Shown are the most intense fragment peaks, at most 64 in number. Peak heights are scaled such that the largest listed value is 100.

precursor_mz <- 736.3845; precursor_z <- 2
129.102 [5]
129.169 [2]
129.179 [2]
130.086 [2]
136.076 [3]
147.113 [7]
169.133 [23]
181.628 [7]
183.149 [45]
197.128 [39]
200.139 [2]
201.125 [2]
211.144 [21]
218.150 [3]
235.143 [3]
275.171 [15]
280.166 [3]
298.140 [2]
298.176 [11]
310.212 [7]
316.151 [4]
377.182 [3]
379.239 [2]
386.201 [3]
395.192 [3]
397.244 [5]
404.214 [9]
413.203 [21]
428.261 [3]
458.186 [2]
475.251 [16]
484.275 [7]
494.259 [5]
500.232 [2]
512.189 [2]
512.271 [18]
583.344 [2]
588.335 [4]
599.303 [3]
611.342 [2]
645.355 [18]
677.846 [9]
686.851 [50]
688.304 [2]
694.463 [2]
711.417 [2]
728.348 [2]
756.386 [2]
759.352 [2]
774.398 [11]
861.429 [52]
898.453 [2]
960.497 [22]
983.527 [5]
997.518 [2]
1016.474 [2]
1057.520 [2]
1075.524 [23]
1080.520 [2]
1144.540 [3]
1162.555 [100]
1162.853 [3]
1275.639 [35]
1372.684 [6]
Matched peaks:
  1162.555 y12
  861.429 y9
  686.851 y14++
  183.149 int. PI-CO
  197.128 b2
  1275.639 y13
  169.133 a2
  1075.524 y11
  960.497 y10
  211.144 int. PI
  413.203 int. PISD
  645.355 y7
  512.271 b5
  475.251 y5
  275.171 y3
  298.176 int. PIS
  774.398 y8
  677.846 y14-H2O++
  404.214 y4
  310.212 b3
  147.113 y1
  484.275 a5
  1372.684 y14
  129.102 y1-H2O
  397.244 b4
  494.259 b5-H2O
  588.335 y6
  316.151 int. ISD
  1144.540 y12-H2O
  386.201 y4-H2O
  599.303 int. PISDVS
  218.150 y2
  280.166 int. PIS-H2O
  298.140 int. ISD-H2O
  583.344 a6
  200.139 y2-H2O
  997.518 b10
  130.086 y1-NH3
  756.386 y8-H2O
  1057.520 y11-H2O
  201.125 y2-NH3
  611.342 b6
Best match: VPISDVSEGLAEGAK
How sure: high, 99%
Also possible: none
Formula: C63H106N16O24
Error: -1.5 ppm
Share of listed intensity explained: 91%
Bonds covered: 14 of 14
Protein: Acylamino-acid-releasing enzyme (AARE, Q84LM4)
Protein positions: 497-511
Taxon: Arabidopsis thaliana
Neutral mass: 1470.754 Da
Order taken from the database: none

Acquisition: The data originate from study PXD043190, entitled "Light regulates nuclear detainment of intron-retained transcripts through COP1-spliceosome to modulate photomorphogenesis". The analysed material came from Arabidopsis thaliana. Conditions of this sample: genotype: DCS2 overexpression (YFP tag); treatment: immunoprecipitation bait DCS2 (YFP tag). Protein cleavage by trypsin. Setup: Orbitrap Fusion, HCD.